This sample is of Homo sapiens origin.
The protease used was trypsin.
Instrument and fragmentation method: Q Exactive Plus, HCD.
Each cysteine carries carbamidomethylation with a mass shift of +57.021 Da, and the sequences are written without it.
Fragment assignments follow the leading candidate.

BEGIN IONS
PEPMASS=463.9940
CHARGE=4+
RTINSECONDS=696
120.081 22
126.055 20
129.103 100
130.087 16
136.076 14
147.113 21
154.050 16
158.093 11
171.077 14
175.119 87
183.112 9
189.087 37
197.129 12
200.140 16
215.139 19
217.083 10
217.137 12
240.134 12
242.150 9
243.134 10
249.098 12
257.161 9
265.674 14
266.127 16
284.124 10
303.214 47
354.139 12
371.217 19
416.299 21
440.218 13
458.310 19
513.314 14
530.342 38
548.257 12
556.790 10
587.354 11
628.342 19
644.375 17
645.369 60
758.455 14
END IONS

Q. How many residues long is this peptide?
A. It contains 15 residues.

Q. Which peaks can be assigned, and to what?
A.
y1: 175.119
y5: 645.369
y2: 303.214
y4: 530.342
a2: 189.087
y3: 416.299
LE-CO internal: 215.139
y5-NH3: 628.342
y6-NH3++: 371.217
HQ internal: 266.127
y3-NH3++: 200.140
y4-NH3: 513.314
y4++: 265.674
y6: 758.455
b9++: 548.257
b3: 354.139
y1-NH3: 158.093
y9-H2O++: 556.790
b2: 217.083
LE internal: 243.134
y4-NH3++: 257.161

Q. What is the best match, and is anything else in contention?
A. SEHQKLEENIDNIKR - 0.99

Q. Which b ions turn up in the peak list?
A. b2, b3 and b9.

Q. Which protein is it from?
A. DNA repair protein RAD50 (RAD50, Q92878), residues 1055 to 1069.

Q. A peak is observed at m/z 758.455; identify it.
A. The annotation at m/z 758.455 is y6, which stands for the last 6 residues (IDNIKR), charge 1+.